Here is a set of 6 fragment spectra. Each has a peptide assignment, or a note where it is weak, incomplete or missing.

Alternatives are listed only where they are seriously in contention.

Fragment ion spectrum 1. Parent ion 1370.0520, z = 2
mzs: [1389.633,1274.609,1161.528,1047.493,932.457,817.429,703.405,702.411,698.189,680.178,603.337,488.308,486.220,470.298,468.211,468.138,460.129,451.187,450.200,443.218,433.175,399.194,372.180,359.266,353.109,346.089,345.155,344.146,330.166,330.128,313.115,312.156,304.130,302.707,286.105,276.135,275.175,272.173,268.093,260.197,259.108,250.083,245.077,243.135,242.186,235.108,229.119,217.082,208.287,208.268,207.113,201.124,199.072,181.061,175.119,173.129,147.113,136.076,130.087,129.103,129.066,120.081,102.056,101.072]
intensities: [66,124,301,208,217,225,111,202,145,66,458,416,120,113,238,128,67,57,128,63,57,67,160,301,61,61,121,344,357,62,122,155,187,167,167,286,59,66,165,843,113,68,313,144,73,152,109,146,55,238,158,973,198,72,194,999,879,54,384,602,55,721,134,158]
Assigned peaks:
101.072  Imm-Q
102.056  Imm-E
120.081  Imm-F
129.103  y1-H2O
130.087  y1-NH3
147.113  y1
173.129  a2
199.072  int ES-H2O
201.124  b2
207.113  int SF-CO
217.082  int ES
229.119  int DL
235.108  int SF
242.186  y2-H2O
243.135  int LE
245.077  int DE
260.197  y2
276.135  int FQ
312.156  b3-H2O
330.128  int DDV
330.166  b3
344.146  int DDL
346.089  int DDD
359.266  y3
450.200  int SSFQ
460.129  int NDDD
470.298  y4-H2O
486.220  b5-H2O
488.308  y4
603.337  y5
702.411  y6
817.429  y7
932.457  y8
1047.493  y9
1161.528  y10
1274.609  y11
1389.633  y12
Best hit: SLESSFQS[Phospho]DGDDDLNDDDVDEVIK isolated at M+2
Confidence: 0.75
Other candidates: SLESS[Phospho]FQSDGDDDLNDDDVDEVIK isolated at M+2 (0.10); SLES[Phospho]SFQSDGDDDLNDDDVDEVIK isolated at M+2 (0.10)
Source protein: DNA 3'-5' helicase (NCU06438, Q7RYX9) | Organism: Neurospora crassa | Neutral mass: 2738.089 Da (M+2 peak)

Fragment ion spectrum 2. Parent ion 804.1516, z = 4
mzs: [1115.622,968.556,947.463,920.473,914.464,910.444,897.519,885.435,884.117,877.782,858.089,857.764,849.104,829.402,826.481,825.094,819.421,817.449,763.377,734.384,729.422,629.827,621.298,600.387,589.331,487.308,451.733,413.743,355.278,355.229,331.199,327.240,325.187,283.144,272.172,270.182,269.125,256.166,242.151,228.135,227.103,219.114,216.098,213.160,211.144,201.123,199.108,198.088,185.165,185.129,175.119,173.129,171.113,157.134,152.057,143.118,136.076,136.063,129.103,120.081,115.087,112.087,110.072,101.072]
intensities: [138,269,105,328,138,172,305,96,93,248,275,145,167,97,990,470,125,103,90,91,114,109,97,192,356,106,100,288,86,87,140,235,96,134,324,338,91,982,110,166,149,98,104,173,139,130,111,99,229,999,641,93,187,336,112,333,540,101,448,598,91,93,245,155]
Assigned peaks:
101.072  Imm-Q
110.072  Imm-H
112.087  Imm-R-NH3
157.134  a2
175.119  y1
185.129  b2
242.151  int AAV
256.166  b3
589.331  y5
629.827  y11-H2O^2
817.449  y7
910.444  y26^3
Best hit: LAAVQS[Phospho]APGSGRPAHAAIAEERSSIDTLAER isolated at M+2
Confidence: 0.20
Other candidates: LAAVQSAPGSGRPAHAAIAEERSS[Phospho]IDTLAER isolated at M+2 (0.20); LAAVQSAPGSGRPAHAAIAEERS[Phospho]SIDTLAER isolated at M+2 (0.10); LAAVQSAPGS[Phospho]GRPAHAAIAEERSSIDTLAER isolated at M+2 (0.05); anything else (0.45)
Neutral mass: 3212.577 Da (M+2 peak)

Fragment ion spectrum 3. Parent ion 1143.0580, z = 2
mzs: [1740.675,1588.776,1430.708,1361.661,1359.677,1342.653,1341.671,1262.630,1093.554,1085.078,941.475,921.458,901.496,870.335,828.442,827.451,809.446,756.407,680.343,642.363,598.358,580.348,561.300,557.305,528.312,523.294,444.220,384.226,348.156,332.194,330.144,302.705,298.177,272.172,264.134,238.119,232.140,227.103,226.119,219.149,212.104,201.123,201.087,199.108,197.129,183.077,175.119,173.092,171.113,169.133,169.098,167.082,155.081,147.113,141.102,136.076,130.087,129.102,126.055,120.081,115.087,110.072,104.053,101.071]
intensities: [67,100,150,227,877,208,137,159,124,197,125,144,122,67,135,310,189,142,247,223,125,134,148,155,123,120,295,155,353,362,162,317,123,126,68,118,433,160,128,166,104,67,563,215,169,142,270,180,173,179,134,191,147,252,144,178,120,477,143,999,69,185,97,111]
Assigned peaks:
110.072  Imm-H
129.102  y1-H2O
130.087  y1-NH3
147.113  y1
199.108  b2-NH3
201.123  y2-NH3
212.104  int GGP
332.194  y4
384.226  b4-H3PO4
528.312  y6
598.358  b6-H3PO4
642.363  y8
680.343  y15^2
756.407  y9
827.451  y10
941.475  y11
1093.554  precursor-H3PO4^2
1262.630  y14
1341.671  y15-H2O
1342.653  y15-NH3
1359.677  y15
1430.708  y16
1588.776  y18
Best hit: KSS[Phospho]VTISAAPPSHNANGGPVGGAK isolated at M+1
Confidence: 0.40
Other candidates: KS[Phospho]SVTISAAPPSHNANGGPVGGAK isolated at M+1 (0.35); KSSVT[Phospho]ISAAPPSHNANGGPVGGAK isolated at M+1 (0.20)
Source protein: MIF4G domain-containing protein (NCU07868, U9WGE0) | Organism: Neurospora crassa | Neutral mass: 2284.101 Da (M+1 peak)

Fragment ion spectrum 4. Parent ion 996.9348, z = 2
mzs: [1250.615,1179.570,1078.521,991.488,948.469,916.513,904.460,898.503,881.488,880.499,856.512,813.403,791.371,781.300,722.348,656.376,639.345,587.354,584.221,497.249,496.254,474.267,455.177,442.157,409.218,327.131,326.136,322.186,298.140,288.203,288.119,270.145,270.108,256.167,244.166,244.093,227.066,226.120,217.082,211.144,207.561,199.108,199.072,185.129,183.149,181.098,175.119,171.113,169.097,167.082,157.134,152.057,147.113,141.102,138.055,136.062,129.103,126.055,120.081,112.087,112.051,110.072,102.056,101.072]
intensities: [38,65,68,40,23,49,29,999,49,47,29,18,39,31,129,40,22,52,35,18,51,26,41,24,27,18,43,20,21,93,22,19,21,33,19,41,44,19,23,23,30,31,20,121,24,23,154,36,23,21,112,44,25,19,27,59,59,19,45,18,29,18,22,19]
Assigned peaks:
102.056  Imm-E
112.087  Imm-R-NH3
120.081  Imm-F
157.134  a2
175.119  y1
185.129  b2
244.093  int AGD
256.167  b3
270.108  int SEA-H2O
288.119  int SEA
322.186  y2
409.218  y3
496.254  y4
722.348  y6
791.371  y7-H3PO4
904.460  y8-H3PO4
991.488  y9-H3PO4
1078.521  y10-H3PO4
1179.570  y11-H3PO4
1250.615  y12-H3PO4
Best hit: ALAGDSEATSSLS[Phospho]PESSFR isolated at M+1
Confidence: 0.95
Bond coverage: 7 of 18 | Source protein: Involucrin repeat protein (NCU02793, V5IRA6) | Organism: Neurospora crassa | Neutral mass: 1991.855 Da (M+1 peak) | Stretches of unproven order: A1-L2, G4-S13, P14-E15

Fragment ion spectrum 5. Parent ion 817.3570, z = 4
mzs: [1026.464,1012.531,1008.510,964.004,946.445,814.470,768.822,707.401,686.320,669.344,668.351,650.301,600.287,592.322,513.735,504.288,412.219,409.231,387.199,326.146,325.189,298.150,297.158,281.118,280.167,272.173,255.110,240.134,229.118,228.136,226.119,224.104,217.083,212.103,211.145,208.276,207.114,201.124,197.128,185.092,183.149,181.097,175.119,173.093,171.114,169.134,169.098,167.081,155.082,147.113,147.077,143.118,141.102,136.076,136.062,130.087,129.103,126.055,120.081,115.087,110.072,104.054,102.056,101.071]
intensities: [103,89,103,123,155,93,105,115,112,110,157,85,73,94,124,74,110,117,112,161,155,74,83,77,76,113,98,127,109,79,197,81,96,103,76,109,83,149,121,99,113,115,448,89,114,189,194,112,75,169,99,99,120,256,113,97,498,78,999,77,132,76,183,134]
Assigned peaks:
102.056  Imm-E
104.054  Imm-M
120.081  Imm-F
136.076  Imm-Y
175.119  y1
207.114  a2
212.103  int PGG
228.136  int GGL
513.735  b10-H3PO4^2
600.287  b5-NH3
686.320  b6-H3PO4
1008.510  y9
1026.464  b10-H3PO4
Best hit: SFREPS[Phospho]PGGEVAESELM[Oxidation]GEGDGGGLEEYKR isolated at M+1
Confidence: 0.35
Other candidates: S[Phospho]FREPSPGGEVAESELM[Oxidation]GEGDGGGLEEYKR isolated at M+1 (0.25); anything else (0.40)
Neutral mass: 3265.399 Da (M+1 peak)

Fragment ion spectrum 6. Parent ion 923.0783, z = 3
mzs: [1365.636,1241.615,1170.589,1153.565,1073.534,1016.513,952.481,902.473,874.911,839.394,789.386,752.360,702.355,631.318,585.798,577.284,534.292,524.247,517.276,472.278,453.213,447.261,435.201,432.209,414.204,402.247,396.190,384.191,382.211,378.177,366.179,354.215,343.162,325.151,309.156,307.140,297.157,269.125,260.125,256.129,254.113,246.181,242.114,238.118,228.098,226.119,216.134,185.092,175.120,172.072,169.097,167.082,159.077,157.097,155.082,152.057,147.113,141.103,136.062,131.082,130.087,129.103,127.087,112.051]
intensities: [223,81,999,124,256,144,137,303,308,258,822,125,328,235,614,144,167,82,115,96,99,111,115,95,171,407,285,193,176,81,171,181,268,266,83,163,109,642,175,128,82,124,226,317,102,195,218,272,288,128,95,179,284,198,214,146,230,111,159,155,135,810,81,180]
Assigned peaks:
127.087  int PG-CO
131.082  a2
141.103  int PA-CO
155.082  int PG
159.077  b2
169.097  int PA
172.072  int NG
175.120  y1
226.119  int APG
242.114  b3-H2O
260.125  b3
269.125  int PGN
343.162  b4-H2O
382.211  int PGNL
402.247  y3
414.204  b5-H2O
432.209  b5
517.276  y4
577.284  y11-NH3^2
585.798  y11^2
631.318  y5
702.355  y6
789.386  y7
902.473  y8
1016.513  y9
1073.534  y10
1153.565  y11-NH3
1170.589  y11
Best hit: SATTASTNGANGASAS[Phospho]PAPGNLSANDNIR
Confidence: 0.65
Other candidates: SATTASTNGANGAS[Phospho]ASPAPGNLSANDNIR (0.10); SATTAS[Phospho]TNGANGASASPAPGNLSANDNIR (0.10); SATTAST[Phospho]NGANGASASPAPGNLSANDNIR (0.10)
Source protein: Probable ATP-citrate synthase subunit 1 (B14D6.310, Q8X097) | Organism: Neurospora crassa | Neutral mass: 2766.213 Da

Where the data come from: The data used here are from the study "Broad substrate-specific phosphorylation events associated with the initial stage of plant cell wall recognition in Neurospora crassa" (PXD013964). Derived from Neurospora crassa. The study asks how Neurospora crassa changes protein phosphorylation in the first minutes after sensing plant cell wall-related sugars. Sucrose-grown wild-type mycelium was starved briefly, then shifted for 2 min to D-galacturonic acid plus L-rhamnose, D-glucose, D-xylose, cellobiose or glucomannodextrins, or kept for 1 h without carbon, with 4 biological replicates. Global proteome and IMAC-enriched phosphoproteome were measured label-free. The digesting enzyme was trypsin. Recorded on Q Exactive.